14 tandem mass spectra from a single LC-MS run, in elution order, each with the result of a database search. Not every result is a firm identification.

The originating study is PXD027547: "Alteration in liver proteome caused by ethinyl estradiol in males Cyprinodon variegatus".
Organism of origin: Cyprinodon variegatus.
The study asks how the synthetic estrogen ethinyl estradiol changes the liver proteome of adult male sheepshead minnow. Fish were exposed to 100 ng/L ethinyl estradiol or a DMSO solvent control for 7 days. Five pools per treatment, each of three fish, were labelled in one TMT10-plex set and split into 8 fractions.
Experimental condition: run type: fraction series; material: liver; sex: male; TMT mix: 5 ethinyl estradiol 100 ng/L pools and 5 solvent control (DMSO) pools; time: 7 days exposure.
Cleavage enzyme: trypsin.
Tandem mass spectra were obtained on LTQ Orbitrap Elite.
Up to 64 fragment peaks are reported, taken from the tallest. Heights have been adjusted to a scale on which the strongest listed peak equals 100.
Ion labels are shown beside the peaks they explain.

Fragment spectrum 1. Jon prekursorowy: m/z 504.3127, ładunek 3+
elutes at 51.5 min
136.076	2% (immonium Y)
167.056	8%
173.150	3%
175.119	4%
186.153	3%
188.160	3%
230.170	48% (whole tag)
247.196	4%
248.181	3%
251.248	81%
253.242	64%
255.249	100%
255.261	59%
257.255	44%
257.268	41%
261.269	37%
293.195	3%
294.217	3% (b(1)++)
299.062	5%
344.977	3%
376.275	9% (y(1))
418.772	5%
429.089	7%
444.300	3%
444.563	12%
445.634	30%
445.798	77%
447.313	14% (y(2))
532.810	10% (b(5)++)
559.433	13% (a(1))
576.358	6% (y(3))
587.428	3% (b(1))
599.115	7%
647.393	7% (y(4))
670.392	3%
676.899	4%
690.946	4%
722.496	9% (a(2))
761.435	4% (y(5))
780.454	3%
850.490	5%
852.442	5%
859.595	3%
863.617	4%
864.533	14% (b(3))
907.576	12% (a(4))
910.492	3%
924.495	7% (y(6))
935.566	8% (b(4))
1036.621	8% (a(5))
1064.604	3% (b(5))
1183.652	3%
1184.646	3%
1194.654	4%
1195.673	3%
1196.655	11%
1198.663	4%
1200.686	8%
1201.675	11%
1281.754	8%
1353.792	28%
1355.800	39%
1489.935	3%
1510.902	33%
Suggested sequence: (tmt)-K(tmt)YNAEAK(tmt) [very likely, 90%]
Formula: C60[13C]12H118N13[15N]3O18 | Species: Cyprinodon variegatus | Specificity: one end was not made by the enzyme

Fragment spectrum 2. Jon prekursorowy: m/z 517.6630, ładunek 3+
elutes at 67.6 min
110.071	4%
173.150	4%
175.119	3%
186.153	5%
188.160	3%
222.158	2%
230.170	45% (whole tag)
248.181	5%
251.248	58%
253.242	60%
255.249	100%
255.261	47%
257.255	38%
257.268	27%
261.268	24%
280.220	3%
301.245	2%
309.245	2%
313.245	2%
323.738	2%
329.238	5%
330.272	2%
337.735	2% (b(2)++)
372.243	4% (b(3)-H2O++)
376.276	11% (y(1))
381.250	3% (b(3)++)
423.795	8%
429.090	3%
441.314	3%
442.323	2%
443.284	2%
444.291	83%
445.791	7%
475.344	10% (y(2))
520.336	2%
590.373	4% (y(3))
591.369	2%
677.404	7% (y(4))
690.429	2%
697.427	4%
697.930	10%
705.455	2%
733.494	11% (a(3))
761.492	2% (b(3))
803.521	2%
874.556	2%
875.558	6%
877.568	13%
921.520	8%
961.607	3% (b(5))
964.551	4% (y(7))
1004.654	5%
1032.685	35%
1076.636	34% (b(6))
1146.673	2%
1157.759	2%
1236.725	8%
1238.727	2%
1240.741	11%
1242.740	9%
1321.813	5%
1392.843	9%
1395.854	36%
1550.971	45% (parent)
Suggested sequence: (tmt)-K(tmt)SSLSDVK(tmt) [very likely, 90%]
Formula: C60[13C]12H126N13[15N]3O20 | Species: Cyprinodon variegatus | Specificity: one end was not made by the enzyme

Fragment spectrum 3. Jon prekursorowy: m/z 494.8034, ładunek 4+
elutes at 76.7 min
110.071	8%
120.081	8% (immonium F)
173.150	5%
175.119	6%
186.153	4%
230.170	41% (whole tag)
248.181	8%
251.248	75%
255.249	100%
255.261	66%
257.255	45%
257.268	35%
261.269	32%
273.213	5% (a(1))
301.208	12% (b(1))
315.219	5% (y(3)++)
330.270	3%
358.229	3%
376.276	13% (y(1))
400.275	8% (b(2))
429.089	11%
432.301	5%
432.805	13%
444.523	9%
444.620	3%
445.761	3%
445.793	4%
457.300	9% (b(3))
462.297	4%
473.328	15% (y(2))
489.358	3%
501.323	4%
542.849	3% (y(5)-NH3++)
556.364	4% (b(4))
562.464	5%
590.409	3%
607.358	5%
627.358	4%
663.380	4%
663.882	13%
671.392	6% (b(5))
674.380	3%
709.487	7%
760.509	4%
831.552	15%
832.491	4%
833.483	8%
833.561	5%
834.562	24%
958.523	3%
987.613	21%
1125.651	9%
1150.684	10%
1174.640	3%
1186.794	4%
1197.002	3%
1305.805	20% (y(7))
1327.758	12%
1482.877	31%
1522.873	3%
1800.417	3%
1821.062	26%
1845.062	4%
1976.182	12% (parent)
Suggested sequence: (tmt)-AVGVDGFK(tmt)DRPK(tmt) [very likely, 90%]
Formula: C81[13C]12H153N20[15N]3O23 | Species: Cyprinodon variegatus | Specificity: one end was not made by the enzyme

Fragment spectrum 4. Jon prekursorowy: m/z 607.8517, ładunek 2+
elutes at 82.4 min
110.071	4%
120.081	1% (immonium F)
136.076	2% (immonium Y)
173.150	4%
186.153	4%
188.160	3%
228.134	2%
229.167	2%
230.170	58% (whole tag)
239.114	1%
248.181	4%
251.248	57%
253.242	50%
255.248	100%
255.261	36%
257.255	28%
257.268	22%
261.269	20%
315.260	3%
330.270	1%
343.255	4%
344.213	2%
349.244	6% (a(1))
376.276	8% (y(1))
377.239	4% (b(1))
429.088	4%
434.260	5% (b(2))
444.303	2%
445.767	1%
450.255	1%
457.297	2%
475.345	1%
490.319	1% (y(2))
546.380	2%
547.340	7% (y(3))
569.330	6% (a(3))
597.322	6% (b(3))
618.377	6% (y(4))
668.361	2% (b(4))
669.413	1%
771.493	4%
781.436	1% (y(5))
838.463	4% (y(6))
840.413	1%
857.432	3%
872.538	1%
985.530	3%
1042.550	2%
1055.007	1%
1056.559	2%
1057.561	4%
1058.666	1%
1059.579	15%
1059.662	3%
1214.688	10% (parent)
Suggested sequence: (tmt)-FGYAGNK(tmt) [very likely, 90%]
Formula: C51[13C]8H89N11[15N]2O14 | Species: Cyprinodon variegatus | Specificity: one end was not made by the enzyme

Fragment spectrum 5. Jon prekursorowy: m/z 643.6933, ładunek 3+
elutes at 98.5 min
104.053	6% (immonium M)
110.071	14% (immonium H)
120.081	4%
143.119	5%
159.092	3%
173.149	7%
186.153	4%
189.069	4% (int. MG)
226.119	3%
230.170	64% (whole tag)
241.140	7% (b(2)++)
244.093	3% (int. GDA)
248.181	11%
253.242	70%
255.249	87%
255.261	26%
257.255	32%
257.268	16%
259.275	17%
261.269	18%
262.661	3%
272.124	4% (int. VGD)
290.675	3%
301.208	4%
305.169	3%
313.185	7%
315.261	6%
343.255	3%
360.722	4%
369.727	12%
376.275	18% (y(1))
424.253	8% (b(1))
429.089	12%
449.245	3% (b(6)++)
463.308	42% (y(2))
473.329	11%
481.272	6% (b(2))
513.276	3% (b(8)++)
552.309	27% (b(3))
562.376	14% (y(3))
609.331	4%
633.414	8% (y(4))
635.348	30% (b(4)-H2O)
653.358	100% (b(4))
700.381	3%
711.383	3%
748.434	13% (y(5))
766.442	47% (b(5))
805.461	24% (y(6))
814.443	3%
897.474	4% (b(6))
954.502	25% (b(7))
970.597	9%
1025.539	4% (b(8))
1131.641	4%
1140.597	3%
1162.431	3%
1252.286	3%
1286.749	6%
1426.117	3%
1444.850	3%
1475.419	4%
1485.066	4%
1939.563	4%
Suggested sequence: (tmt)-H(cam)GATIMGAVGDAVSK(tmt) [very likely, 90%]
Formula: C77[13C]8H143N21[15N]2O25S | Species: Cyprinodon variegatus

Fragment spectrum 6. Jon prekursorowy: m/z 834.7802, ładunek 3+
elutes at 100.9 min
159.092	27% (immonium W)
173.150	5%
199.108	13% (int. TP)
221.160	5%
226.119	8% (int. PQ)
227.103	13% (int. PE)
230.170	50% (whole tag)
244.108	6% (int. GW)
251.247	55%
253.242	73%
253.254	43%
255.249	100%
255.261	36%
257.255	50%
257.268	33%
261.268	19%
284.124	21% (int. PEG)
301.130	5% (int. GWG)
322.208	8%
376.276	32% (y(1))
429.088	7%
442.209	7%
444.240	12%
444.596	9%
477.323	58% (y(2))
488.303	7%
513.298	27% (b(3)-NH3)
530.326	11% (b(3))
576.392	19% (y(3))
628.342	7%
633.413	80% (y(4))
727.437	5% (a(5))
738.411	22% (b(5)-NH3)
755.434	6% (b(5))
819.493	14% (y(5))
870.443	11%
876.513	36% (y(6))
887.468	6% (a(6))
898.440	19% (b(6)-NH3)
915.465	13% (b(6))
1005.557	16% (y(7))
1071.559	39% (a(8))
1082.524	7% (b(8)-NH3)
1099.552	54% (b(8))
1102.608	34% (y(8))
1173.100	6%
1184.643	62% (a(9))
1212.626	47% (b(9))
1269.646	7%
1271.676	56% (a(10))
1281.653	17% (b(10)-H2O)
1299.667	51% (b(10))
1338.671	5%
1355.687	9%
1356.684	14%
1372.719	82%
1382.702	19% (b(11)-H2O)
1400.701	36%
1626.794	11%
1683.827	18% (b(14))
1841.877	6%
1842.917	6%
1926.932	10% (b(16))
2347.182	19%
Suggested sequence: (tmt)-SGRPQC(cam)PSLSTPEGWGVTK(tmt) [near certain, 99%]
Formula: C103[13C]8H178N28[15N]2O33S | Specificity: one end was not made by the enzyme

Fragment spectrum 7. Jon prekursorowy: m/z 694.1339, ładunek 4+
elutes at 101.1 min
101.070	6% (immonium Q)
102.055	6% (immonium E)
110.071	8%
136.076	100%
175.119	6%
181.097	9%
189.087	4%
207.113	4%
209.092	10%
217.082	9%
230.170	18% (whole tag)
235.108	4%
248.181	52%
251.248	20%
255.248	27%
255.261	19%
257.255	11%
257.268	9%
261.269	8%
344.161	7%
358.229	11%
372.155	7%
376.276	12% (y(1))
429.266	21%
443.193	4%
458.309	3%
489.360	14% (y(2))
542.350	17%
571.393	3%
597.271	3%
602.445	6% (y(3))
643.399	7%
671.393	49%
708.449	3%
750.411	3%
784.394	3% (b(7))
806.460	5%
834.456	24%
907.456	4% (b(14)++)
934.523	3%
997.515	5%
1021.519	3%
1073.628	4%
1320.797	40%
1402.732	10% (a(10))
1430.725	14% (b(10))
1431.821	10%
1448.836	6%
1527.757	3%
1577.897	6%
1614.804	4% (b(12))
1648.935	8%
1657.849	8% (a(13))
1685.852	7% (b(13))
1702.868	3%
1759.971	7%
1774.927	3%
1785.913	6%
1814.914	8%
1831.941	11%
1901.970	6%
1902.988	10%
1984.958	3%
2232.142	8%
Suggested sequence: RLTPSNDEC(cam)K(tmt)PSAQLNMLIK(tmt) [very likely, 90%]
Formula: C113[13C]8H207N31[15N]2O36S2 | Species: Cyprinodon variegatus

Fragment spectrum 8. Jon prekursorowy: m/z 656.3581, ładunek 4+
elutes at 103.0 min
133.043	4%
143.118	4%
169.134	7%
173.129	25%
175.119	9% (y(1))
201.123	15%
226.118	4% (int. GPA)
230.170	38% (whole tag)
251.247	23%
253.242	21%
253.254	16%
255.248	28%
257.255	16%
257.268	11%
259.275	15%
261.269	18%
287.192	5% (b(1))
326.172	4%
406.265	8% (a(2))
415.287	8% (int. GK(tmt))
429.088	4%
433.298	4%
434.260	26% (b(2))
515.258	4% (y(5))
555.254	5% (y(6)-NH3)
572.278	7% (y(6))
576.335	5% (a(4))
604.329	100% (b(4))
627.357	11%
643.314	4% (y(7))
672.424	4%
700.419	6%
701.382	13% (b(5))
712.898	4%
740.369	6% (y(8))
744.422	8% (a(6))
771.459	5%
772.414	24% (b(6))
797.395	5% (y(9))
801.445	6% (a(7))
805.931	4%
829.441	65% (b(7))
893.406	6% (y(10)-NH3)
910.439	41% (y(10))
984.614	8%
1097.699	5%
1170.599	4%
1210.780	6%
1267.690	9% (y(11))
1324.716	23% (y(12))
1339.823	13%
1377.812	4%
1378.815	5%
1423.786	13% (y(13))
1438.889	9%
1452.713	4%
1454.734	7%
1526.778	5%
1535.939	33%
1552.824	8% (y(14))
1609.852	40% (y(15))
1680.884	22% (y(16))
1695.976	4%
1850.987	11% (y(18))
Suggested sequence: (tmt)-GFP(ox)GPAGLAGEVGK(tmt)P(ox)GPAGPGGER [likely, 75%]

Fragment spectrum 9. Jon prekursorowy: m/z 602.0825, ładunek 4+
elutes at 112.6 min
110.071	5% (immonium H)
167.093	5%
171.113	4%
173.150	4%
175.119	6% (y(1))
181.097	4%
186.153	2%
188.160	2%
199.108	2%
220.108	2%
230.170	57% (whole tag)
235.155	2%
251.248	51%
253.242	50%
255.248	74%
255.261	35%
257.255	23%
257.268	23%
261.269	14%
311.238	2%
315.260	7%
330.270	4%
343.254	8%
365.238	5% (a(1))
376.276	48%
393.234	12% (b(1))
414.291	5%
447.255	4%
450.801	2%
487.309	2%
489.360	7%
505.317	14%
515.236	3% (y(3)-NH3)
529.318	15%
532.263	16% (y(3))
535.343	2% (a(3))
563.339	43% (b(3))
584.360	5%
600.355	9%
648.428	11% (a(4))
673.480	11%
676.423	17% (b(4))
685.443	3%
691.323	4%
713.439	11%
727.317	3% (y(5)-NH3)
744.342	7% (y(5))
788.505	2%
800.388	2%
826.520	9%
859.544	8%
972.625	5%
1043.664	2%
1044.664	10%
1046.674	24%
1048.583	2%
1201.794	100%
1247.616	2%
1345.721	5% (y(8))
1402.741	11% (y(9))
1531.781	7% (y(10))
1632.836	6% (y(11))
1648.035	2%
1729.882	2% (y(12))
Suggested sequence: (tmt)-YLGLPTEGPFK(tmt)PDH(cam)YR [likely, 75%]

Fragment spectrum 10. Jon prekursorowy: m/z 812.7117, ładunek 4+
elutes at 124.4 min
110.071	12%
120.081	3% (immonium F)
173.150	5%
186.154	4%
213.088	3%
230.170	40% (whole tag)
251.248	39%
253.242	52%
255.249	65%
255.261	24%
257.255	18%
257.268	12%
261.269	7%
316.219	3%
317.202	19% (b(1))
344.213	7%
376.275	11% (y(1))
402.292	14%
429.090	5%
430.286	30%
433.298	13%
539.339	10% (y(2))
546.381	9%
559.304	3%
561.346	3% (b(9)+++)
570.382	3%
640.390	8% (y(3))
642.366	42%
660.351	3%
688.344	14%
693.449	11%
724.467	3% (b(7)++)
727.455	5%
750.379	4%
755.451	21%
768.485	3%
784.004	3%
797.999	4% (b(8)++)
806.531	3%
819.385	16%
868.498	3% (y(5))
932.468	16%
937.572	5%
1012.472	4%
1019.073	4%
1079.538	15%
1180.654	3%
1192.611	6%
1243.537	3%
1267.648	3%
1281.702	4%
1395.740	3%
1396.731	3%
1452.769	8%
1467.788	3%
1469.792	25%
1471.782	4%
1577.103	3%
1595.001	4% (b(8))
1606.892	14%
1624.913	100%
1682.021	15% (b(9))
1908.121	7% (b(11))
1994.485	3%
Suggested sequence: (tmt)-SK(tmt)K(tmt)PGVYFSPEETELDLTYK(tmt) [very likely, 90%]
Formula: C139[13C]16H243N27[15N]4O43 | Species: Cyprinodon variegatus | Specificity: one end was not made by the enzyme

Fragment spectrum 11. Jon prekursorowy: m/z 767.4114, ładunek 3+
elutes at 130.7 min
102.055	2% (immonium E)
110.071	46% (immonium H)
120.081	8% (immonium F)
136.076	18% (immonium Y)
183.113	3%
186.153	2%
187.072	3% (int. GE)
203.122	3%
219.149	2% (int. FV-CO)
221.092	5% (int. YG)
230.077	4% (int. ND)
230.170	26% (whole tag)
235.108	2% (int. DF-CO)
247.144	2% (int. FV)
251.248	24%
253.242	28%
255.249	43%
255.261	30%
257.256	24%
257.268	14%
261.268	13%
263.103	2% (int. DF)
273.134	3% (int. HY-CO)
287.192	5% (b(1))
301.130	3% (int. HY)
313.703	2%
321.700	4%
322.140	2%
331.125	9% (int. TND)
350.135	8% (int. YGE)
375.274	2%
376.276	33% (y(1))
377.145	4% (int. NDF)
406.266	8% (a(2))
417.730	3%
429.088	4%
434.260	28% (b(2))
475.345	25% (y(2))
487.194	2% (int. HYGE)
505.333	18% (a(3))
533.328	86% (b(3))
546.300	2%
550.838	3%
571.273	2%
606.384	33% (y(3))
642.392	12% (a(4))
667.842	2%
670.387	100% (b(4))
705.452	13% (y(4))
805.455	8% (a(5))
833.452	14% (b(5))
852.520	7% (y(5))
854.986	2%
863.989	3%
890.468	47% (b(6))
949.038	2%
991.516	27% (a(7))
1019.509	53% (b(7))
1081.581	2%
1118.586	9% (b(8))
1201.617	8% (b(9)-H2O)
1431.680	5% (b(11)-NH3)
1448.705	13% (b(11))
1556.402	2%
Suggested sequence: (tmt)-GFVHYGEVTNDFVMVK(tmt) [near certain, 99%]
Formula: C101[13C]8H164N22[15N]2O28S | Specificity: one end was not made by the enzyme

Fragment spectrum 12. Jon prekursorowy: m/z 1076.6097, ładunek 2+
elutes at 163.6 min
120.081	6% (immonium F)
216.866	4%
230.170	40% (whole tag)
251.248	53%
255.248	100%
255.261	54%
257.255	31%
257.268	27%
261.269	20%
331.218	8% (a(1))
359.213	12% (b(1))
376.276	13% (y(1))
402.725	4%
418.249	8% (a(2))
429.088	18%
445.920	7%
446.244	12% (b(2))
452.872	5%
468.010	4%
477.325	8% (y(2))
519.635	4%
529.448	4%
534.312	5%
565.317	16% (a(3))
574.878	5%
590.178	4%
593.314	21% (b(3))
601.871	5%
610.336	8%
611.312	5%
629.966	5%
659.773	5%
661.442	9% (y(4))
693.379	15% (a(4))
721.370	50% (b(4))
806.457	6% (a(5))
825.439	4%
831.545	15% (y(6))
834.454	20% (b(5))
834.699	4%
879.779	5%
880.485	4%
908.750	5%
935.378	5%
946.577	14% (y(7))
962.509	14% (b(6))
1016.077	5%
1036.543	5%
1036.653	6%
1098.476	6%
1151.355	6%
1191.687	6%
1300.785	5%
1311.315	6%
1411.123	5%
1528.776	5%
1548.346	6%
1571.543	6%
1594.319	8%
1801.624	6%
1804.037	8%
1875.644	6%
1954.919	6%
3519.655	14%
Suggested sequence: (tmt)-ESFQLQPFN(deam)GLALTK(tmt) [very likely, 90%]
Formula: C94[13C]8H160N20[15N]2O28 | Species: Cyprinodon variegatus

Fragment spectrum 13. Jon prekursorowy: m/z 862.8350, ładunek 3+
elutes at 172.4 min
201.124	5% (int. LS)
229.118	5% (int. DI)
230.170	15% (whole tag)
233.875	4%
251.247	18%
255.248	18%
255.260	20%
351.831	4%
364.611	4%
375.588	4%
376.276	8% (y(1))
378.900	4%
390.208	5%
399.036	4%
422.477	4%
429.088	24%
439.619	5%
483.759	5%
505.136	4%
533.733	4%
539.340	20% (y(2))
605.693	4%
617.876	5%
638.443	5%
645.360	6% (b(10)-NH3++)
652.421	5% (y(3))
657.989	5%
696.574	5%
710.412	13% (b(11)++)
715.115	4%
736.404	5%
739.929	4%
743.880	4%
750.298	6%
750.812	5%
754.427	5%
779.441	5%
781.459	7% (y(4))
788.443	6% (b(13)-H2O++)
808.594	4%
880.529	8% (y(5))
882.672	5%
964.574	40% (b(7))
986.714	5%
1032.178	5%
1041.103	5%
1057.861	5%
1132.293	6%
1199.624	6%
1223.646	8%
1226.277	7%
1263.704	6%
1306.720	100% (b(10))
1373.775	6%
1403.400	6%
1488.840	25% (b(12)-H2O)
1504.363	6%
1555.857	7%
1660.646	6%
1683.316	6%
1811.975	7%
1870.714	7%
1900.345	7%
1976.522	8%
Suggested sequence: (tmt)-ARPPVVDINDLSSLVEIYK(tmt) [very likely, 90%]
Formula: C112[13C]8H198N26[15N]2O34 | Specificity: one end was not made by the enzyme

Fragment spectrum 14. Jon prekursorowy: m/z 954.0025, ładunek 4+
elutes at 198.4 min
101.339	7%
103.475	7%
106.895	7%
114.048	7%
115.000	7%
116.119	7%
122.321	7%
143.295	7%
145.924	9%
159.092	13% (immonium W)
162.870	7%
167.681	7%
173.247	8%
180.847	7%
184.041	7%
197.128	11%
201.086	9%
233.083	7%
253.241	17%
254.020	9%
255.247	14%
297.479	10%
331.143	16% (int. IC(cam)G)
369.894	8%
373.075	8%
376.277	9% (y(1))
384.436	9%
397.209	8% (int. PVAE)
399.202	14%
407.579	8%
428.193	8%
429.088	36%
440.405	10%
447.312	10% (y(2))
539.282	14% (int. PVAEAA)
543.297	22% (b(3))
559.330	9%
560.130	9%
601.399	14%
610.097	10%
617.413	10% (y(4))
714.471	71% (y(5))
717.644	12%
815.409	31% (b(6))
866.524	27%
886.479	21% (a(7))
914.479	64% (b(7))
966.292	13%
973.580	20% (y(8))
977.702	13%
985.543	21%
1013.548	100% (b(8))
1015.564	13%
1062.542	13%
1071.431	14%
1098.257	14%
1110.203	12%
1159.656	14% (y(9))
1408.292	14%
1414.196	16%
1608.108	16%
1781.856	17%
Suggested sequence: (tmt)-TPDQSGVVPVAEAAIC(cam)GIASGQ(deam)ESVWASTPGLAK(tmt) [toss-up, 60%]; alternatively (tmt)-TPDQSGVVPVAEAAIC(cam)GIASGQESVWASTPGLAK(tmt) isolated at M+1 [long shot, 30%]
Species: Cyprinodon variegatus